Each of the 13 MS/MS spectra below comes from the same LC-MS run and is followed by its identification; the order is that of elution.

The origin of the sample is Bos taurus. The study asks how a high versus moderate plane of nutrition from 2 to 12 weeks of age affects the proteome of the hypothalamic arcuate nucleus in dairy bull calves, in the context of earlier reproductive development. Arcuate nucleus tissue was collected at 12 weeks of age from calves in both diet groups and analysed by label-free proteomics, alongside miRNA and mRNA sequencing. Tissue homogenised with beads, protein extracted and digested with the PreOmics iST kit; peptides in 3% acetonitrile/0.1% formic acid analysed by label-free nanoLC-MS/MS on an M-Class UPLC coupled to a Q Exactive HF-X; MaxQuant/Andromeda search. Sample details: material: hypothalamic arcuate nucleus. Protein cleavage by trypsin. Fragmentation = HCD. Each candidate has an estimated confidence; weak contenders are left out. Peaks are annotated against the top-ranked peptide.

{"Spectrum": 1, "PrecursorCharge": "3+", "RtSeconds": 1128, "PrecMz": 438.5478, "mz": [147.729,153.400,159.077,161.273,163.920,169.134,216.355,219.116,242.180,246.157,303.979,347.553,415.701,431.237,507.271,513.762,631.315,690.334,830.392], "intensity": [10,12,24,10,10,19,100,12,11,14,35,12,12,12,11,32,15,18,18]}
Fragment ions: y7 = 830.392, y7^2 = 415.701, y9^2 +PV = 513.762, b2 +TG = 159.077
Assignment: TGEPVNSGHM[Oxidation]IR, strong, 90%
Precursor mass error: +1.7 ppm; Share of listed intensity explained: 22%; Protein match: Pleckstrin homology domain-containing family A member 7 (PLEKHA7, A0A3Q1LRZ5); Measured neutral mass: 1312.622 Da

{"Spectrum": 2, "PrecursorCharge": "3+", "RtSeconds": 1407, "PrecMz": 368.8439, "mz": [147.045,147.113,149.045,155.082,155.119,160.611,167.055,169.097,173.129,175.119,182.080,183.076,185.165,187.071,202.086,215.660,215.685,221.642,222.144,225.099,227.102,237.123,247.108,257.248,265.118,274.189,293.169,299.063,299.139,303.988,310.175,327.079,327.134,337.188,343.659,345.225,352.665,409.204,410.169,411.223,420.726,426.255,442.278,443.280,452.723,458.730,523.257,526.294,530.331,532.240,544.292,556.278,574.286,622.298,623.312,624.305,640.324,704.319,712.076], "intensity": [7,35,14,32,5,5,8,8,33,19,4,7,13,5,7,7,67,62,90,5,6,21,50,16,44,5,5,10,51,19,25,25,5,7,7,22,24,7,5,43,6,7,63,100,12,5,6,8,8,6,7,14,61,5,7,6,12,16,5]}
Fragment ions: y1 +K = 147.113, y4 +HM[Oxidation]L = 544.292, y5 +C[Carbamidomethyl] = 704.319, y5^2 = 352.665, y6^2 +I = 409.204, y7^2 +S = 452.723, y5-CH4SO = 640.324, y7-CH4SO^2 = 420.726, b2-H2O = 183.076
Assignment: EASIC[Carbamidomethyl]HM[Oxidation]LK, strong, 90%
Precursor mass error: -0.4 ppm; Share of listed intensity explained: 11%; Protein match: Peripheral plasma membrane protein CASK (CASK, A0AAA9TVT5); Measured neutral mass: 1103.510 Da

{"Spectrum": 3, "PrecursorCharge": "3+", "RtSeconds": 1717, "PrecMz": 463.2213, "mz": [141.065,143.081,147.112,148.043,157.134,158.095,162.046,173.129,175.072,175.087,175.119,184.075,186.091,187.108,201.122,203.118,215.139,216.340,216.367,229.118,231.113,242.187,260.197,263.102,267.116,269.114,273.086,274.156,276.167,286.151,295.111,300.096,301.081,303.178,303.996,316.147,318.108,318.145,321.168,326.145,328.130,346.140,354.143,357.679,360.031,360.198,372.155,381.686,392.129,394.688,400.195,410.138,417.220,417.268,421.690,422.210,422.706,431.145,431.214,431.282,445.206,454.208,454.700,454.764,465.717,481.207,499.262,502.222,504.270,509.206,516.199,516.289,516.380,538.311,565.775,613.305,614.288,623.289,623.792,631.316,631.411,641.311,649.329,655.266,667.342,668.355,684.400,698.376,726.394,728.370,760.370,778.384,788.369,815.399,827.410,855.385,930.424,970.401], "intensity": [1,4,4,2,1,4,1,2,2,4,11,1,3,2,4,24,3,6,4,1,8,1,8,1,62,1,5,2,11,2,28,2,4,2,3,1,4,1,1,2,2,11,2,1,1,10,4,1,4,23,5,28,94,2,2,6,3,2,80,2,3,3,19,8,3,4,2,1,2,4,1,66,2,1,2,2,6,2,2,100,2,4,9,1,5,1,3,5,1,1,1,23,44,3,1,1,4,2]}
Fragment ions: y1 +R = 175.119, y2 +T = 276.167, y5^2 +HLD = 321.168, y6 +S = 728.370, y7 +S = 815.399, y8 +D = 930.424, y8^2 = 465.717, y10^2 +SL = 565.775, y11^2 +D = 623.289, b2 +AA = 143.081, y1-NH3 = 158.095, y11-H2O^2 = 614.288, y11^2 13C = 623.792
Assignment: AADSLDSSHLDTR, strong, 90%
Precursor mass error: +3.3 ppm; Share of listed intensity explained: 6%; Protein match: TP53-binding protein 1 (TP53BP1, E1BDS6); Measured neutral mass: 1386.642 Da
Probably mixed in: M[Oxidation]FDVGGQR (2+, m/z 463.21): b2 = 295.111, y2 = 303.178, y3 = 360.198, b3 = 410.138, y4 = 417.220, b4 = 509.206, y5 = 516.289, y6 = 631.316, y7 = 778.384

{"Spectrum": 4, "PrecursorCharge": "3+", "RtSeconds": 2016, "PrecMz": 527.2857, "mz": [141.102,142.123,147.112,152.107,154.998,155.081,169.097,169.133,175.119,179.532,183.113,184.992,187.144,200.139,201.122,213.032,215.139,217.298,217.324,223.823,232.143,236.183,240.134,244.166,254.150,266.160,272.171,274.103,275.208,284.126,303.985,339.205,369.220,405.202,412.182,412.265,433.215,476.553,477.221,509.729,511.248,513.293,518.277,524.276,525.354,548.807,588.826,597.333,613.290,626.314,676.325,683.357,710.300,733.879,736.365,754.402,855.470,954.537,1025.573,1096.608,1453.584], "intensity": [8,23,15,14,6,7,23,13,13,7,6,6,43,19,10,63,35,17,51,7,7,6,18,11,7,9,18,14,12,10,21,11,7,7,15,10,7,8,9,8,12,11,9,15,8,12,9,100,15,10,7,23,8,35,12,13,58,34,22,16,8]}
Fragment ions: y1 +K = 147.112, y2 +K = 275.208, y3 +H = 412.265, y4 +I = 525.354, y7 +TND = 855.470, y8 +V = 954.537, y9 +A = 1025.573, y9^2 = 513.293, y10 +A = 1096.608, y10^2 = 548.807, y11^2 +P = 597.333, y13^2 +GD = 683.357, y14^2 +T = 733.879, b2 +LT = 215.139, b7 = 626.314, y11-NH3^2 = 588.826, b3-H2O = 254.150, a2 = 187.144, a3 = 244.166, internal PA-CO = 141.102, internal PA = 169.097, internal VT-H2O = 183.113, internal VT = 201.122, internal PAA = 240.134, internal HK = 266.160, internal TGD = 274.103, internal DPA = 284.126, internal PAAV = 339.205
Assignment: LTGDPAAVTNDIHKK, very strong, 99%
Precursor mass error: -0.8 ppm; Share of listed intensity explained: 56%; Protein match: Dystroglycan 1 (DAG1, O18738); Measured neutral mass: 1578.835 Da

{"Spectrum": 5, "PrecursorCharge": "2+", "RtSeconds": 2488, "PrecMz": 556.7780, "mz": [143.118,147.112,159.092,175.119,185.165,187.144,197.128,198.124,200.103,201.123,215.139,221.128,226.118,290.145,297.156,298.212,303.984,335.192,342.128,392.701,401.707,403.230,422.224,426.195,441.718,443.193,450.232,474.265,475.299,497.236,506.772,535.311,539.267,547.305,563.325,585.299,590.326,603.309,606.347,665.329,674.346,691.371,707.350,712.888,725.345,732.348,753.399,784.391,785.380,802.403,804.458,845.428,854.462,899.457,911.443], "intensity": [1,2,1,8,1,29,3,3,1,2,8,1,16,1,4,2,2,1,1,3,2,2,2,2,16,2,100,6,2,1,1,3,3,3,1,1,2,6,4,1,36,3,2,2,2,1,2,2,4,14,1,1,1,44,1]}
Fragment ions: y1 +K = 147.112, y3 +ST = 335.192, y4 +S = 422.224, y5 +L = 535.311, y6 +A = 606.347, y8 +TF = 854.462, b3-H2O = 342.128
Assignment: EETFALSSTK, strong, 90%
Precursor mass error: +1.6 ppm; Share of listed intensity explained: 4%; Protein match: Coatomer subunit gamma-2 (COPG2, A2VE21); Measured neutral mass: 1111.541 Da
Probably mixed in: TLPQAEALDR (2+, m/z 557.30): y1 = 175.119, b2 = 215.139, y2 = 290.145, y3 = 403.230, y4 = 474.265, y5 = 603.309, y6 = 674.346, y7 = 802.403, y8 = 899.457

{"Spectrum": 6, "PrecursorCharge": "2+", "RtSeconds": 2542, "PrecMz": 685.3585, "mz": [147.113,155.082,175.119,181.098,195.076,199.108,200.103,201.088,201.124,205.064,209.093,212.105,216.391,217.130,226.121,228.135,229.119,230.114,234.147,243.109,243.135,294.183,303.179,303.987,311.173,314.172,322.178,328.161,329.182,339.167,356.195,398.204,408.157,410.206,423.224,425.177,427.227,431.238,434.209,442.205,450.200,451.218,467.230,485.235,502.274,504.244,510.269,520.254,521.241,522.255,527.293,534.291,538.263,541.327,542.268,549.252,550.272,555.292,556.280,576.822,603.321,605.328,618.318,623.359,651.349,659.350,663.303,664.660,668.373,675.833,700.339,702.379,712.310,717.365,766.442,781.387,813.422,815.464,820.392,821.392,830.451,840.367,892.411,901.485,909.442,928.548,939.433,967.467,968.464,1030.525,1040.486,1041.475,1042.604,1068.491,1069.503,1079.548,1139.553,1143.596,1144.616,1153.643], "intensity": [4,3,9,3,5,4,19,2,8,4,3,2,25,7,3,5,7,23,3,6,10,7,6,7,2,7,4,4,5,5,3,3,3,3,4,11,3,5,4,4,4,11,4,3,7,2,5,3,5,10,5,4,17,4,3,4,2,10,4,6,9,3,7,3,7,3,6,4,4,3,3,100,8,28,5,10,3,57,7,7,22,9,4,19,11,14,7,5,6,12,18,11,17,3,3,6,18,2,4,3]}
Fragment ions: y1 +R = 175.119, y3 +GA = 303.179, y4 +Q = 431.238, y5 +A = 502.274, y6 +T = 603.321, y7 +N = 717.365, y8 +L = 830.451, y9 +A = 901.485, y10 +E = 1030.525, y7-NH3 = 700.339, y8-NH3 = 813.422, b2-H2O = 209.093, b3-H2O = 322.178, b4-H2O = 451.218, b5-H2O = 522.255, a2 = 199.108
Assignment: EPIEALNTAQGAR, very strong, 99%
Precursor mass error: +2.0 ppm; Share of listed intensity explained: 19%; Protein match: Transmembrane protein 65 (TMEM65, Q0VCH8); Measured neutral mass: 1368.702 Da
Probably mixed in: GAAQNIIPASTGAAK (2+, m/z 685.38): y1 = 147.113, b3 = 200.103, b4 = 328.161, b5 = 442.205, y6 = 534.291, b6 = 555.292, y7 = 605.328, b7 = 668.373, y8 = 702.379, y9 = 815.464, y10 = 928.548

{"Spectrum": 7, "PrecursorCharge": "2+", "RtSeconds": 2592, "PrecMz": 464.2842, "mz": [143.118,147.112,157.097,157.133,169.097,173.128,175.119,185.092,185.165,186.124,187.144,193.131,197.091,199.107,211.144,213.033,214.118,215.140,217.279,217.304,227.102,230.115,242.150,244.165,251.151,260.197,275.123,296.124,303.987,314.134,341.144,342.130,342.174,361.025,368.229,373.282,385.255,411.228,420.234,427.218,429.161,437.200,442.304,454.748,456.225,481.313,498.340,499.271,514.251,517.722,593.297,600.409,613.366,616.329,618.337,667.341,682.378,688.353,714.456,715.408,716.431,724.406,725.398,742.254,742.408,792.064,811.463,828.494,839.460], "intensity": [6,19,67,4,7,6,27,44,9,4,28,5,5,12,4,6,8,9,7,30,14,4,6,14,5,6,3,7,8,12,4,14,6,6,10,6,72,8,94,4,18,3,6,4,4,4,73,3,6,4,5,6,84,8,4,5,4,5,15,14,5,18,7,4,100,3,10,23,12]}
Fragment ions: y1 +K = 147.112, y2 +I = 260.197, y3 +L = 373.282, y5 +NL = 600.409, y6 +N = 714.456, y7 +N = 828.494, b2 +VN = 214.118, y7-NH3 = 811.463, b2-NH3 = 197.091, a2 = 186.124
Assignment: VNNNLLIK, strong, 90%
Precursor mass error: -1.2 ppm; Share of listed intensity explained: 10%; Measured neutral mass: 926.554 Da
Probably mixed in: SPEDLPLR (2+, m/z 463.75): y1 = 175.119, b2 = 185.092, b3 = 314.134, y3 = 385.255, b4 = 429.161, y4 = 498.340, y5 = 613.366, y6 = 742.408, y7 = 839.460

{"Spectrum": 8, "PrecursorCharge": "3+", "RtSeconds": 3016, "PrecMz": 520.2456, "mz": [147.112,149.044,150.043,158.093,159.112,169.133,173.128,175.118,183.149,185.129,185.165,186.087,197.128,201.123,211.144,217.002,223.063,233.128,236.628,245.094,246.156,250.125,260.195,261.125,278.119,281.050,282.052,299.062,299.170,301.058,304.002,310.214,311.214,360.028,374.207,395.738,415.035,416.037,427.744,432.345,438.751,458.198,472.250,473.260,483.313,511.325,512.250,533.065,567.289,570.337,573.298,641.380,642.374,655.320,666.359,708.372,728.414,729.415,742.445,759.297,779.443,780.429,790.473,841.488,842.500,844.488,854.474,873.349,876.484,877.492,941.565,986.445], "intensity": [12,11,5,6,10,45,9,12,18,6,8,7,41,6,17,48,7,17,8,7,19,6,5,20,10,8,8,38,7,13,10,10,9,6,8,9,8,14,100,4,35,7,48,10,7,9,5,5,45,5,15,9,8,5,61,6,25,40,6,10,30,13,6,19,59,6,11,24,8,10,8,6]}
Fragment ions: y1 +R = 175.118, y2 +A = 246.156, y4 +PE = 472.250, y4^2 = 236.628, y5 +T = 573.298, b4 = 458.198, b6 +WD = 759.297, b7 +N = 873.349, y1-NH3 = 158.093
Assignment: DRGEWDNLTPEAR, strong, 90%
Precursor mass error: -1.4 ppm; Share of listed intensity explained: 13%; Protein match: Ubiquitin conjugation factor E4 A (UBE4A, A5PKG6); Measured neutral mass: 1557.715 Da
Probably mixed in: YPIVGYTAR (2+, m/z 520.28): b2 = 261.125, b3 = 374.207, y5 = 567.289, y6 = 666.359, y7 = 779.443

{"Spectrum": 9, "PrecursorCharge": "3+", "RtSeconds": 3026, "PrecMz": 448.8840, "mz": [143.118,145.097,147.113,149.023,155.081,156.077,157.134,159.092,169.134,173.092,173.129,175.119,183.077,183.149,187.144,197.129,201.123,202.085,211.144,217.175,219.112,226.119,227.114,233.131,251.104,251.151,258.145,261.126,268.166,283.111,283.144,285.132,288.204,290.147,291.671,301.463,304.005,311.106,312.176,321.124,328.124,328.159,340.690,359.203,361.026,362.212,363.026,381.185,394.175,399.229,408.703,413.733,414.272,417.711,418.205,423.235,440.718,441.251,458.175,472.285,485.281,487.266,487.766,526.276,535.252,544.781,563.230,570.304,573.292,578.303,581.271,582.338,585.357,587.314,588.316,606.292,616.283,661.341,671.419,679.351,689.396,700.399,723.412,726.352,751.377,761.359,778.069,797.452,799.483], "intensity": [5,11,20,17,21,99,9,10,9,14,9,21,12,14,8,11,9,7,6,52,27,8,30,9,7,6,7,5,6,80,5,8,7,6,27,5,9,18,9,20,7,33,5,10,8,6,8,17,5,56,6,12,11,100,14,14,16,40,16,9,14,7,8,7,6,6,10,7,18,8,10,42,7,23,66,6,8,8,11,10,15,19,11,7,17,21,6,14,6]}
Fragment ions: y1 +R = 175.119, y2 +H = 312.176, y4 +DV = 526.276, y5^2 +E = 328.159, y6 +A = 726.352, y8^2 +PG = 440.718, b2 +M[Oxidation]L = 261.126, b2-CH4SO = 197.129, a2 = 233.131
Assignment: M[Oxidation]LGFPGAEDVHR, strong, 90%
Precursor mass error: +0.7 ppm; Share of listed intensity explained: 8%; Protein match: Scavenger receptor class A member 5 (SCARA5, A5PJQ2); Measured neutral mass: 1343.630 Da

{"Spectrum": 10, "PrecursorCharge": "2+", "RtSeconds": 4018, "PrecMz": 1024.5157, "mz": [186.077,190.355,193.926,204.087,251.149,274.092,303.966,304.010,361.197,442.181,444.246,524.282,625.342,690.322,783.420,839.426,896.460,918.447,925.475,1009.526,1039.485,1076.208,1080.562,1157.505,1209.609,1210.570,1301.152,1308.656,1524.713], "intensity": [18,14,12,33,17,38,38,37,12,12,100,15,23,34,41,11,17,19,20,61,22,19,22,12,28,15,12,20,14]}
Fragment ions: y4 = 444.246, y7 +PLE = 783.420, y9 +PE = 1009.526, y10 +A = 1080.562, y11 +E = 1209.609, y12 +V = 1308.656, y14 +SE = 1524.713, y17^2 +PLG = 896.460, b6 = 524.282, b9 +SEV = 839.426, b11 +EA = 1039.485
Assignment: AQGPLGSEVEAPEPLEPAEK, strong, 90%
Precursor mass error: +2.9 ppm; Share of listed intensity explained: 48%; Protein match: AHNAK nucleoprotein 2 (AHNAK2, A0A3Q1MK97); Measured neutral mass: 2047.017 Da

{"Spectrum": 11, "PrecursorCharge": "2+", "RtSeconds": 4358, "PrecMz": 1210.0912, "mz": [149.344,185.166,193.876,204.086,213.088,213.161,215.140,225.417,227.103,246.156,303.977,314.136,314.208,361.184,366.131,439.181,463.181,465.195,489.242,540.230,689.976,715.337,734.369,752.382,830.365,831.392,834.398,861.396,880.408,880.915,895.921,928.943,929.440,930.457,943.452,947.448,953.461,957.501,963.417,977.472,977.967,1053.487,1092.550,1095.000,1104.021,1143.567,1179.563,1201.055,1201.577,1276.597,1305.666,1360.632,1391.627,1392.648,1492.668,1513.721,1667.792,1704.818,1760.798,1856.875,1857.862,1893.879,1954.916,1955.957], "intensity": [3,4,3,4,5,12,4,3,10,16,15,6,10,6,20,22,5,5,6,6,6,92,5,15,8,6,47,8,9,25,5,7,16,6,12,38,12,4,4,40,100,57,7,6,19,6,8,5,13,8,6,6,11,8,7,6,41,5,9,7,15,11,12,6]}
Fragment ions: y2 +AR = 246.156, y3 +D = 361.184, y4 +Q = 489.242, y6 +PE = 715.337, y7 +D = 830.365, y8 +L = 943.452, y10 +SI = 1143.567, y14 = 1513.721, y16 +PG = 1667.792, y16^2 = 834.398, y18 +PE = 1893.879, y18^2 = 947.448, y20^2 +PD = 1053.487, y21^2 +T = 1104.021, b2 +VL = 213.161, b3 +T = 314.208, b7 = 752.382, b13 = 1276.597, b17 = 1704.818, y21-H2O^2 = 1095.000, b7-H2O = 734.369, a2 = 185.166, p-NH3^2 = 1201.577, internal PD = 213.088, internal LT = 215.140, internal PE = 227.103, internal TPD = 314.136, internal PDPE = 439.181
Assignment: VLTPDPEPGPGSESILDPEQDAR, very strong, 99%
Precursor mass error: +5.3 ppm; Share of listed intensity explained: 54%; Protein match: Tubulin tyrosine ligase like 12 (TTLL12, Q08E58); Measured neutral mass: 2418.168 Da

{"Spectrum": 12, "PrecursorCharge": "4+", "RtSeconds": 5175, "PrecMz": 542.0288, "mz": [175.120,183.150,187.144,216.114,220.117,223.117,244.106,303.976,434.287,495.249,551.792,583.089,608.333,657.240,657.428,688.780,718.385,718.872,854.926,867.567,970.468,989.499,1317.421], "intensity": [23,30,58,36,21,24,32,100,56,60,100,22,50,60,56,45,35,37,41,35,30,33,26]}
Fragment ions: y1 +R = 175.120, y9 = 989.499, y9^2 = 495.249, y10^2 +L = 551.792, y11^2 +L = 608.333, y13^2 +GY = 718.385, b2 +GW = 244.106, a2 = 216.114
Assignment: GWTLNSAGYLLGPHALDSHR, strong, 90%
Precursor mass error: +2.2 ppm; Share of listed intensity explained: 37%; Measured neutral mass: 2164.086 Da

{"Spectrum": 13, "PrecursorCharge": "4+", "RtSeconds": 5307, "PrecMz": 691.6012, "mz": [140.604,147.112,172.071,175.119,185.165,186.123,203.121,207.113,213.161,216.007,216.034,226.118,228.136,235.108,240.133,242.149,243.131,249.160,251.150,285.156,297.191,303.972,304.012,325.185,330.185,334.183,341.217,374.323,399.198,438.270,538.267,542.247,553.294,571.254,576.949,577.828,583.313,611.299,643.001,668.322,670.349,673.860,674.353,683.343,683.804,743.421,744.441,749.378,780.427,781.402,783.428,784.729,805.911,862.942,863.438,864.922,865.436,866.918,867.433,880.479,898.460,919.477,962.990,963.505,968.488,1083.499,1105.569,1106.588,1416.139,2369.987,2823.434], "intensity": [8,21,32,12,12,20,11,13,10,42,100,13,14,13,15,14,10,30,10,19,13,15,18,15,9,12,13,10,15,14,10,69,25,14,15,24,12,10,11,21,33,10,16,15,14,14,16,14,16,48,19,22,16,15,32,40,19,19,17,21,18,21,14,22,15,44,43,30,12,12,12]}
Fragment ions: y1 +K = 147.112, y3 +HD = 399.198, y5 +AI = 583.313, y6 +S = 670.349, y7 +L = 783.428, y8 +D = 898.460, b2 +GN = 172.071, b3 +L = 285.156, y16-H2O^2 = 866.918
Assignment: GNLQSTLLEGHDTALSDLDLSAIHDK, strong, 90%
Precursor mass error: +1.2 ppm; Share of listed intensity explained: 13%; Protein match: HAUS augmin like complex subunit 8 (HAUS8, Q0II23); Measured neutral mass: 2762.376 Da